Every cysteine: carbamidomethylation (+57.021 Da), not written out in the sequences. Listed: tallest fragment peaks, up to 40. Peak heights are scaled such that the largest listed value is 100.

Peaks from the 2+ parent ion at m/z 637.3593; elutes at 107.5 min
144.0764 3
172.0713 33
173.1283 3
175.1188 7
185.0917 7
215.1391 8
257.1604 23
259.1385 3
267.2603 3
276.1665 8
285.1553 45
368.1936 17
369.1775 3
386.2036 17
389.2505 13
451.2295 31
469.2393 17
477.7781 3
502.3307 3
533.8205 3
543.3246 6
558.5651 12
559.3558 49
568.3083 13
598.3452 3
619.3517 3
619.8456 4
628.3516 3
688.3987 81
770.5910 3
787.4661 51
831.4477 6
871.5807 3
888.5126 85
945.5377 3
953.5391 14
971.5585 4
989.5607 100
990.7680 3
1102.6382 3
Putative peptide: (carb)-GALTTVEGLITR
Posterior probability: 0.99
Alternatives: none found
PTMs: carbamylation on the N-terminus; Calculated monoisotopic mass: 1272.7038 Da; Share of listed intensity explained: 84%; Cleavages seen: 10 of 11; Protein: Zinc finger protein ZPR1 (ZPR1, O75312); Precursor neutral mass: 1272.704 Da
Fragment annotation: 989.56 (y(9)), 888.51 (y(8)), 688.40 (y(6)), 787.47 (y(7)), 559.36 (y(5)), 285.16 (b(3)), 172.07 (b(2)), 257.16 (a(3)), 469.24 (b(5)-18), 368.19 (b(4)-18), 386.20 (b(4)), 389.25 (y(3)), 568.31 (b(6)-18), 276.17 (y(2)), 215.14 (int LT), 175.12 (y(1)), 971.56 (y(9)-18), 628.35 (precursor-18^2), 259.14 (y(2)-17), 502.33 (y(4)), 1102.64 (y(10)), 144.08 (a(2))

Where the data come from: Organism: Homo sapiens. Sample details: strain: NB4; material: cells; medium: RPMI-1640; method: label-free nanoLC-MS/MS, Q Exactive, Top10 HCD. Peptides were generated by digestion with trypsin. Fragmentation used: HCD.